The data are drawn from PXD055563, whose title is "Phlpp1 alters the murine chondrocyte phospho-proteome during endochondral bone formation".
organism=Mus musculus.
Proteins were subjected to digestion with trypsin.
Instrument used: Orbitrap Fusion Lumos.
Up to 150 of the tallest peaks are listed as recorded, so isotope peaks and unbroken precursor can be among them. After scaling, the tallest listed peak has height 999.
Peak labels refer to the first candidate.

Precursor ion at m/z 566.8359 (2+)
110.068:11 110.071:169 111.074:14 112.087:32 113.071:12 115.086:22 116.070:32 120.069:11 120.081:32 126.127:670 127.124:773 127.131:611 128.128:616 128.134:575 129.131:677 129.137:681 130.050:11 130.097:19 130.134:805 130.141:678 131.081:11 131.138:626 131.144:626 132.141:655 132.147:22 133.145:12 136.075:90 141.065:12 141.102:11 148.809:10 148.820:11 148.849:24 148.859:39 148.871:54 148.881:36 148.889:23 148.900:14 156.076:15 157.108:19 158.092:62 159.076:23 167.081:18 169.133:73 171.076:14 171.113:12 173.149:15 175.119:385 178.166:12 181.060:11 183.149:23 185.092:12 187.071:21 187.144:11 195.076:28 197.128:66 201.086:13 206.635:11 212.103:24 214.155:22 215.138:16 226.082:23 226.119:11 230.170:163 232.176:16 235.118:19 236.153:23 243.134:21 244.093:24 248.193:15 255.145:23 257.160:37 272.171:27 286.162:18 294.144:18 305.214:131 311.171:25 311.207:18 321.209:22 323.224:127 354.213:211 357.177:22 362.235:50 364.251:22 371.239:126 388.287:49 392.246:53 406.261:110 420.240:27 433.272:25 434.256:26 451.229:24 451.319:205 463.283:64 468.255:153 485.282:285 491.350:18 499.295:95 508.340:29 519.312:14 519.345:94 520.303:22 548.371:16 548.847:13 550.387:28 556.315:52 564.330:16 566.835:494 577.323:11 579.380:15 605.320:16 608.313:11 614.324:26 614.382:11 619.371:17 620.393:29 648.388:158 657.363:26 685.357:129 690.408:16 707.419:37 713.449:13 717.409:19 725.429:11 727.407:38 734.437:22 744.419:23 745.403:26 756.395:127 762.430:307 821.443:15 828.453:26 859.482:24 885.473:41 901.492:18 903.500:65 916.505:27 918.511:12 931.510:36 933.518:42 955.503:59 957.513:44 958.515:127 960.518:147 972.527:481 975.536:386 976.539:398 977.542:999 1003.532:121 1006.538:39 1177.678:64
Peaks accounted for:
175.119,y1 +R
371.239,y3 +PV
485.282,y4 +N
614.324,y5 +E
727.407,y6 +L
406.261,b1 +[TMTpro]-T
519.345,b2 +L
648.388,b3 +E
762.430,b4 +N
859.482,b5 +P
157.108,y1-H2O
158.092,y1-NH3
257.160,y2-NH3
354.213,y3-NH3
468.255,y4-NH3
744.419,b4-H2O
745.403,b4-NH3
491.350,a2
620.393,a3
734.437,a4
566.835,precursor²⁺
311.171,internal-NPV
357.177,internal-LEN
112.087,immonium R-NH3
305.214,tag ion
126.127,reporter
127.124,reporter
127.131,reporter
128.128,reporter
128.134,reporter
129.131,reporter
129.137,reporter
130.134,reporter
130.141,reporter
131.138,reporter
131.144,reporter
132.141,reporter
132.147,reporter
133.145,reporter
Top hit: [TMTpro]-TLENPVR
How sure: secure
Molecular formula: C43[13C]7H86N12[15N]2O15; Calculated mass: 1131.6573 Da; Explained intensity: 64%; Bonds covered: 6 of 6; From protein: Protein transport protein Sec16A (Sec16a, E9QAT4); Species: Mus musculus; Precursor neutral mass: 1131.657 Da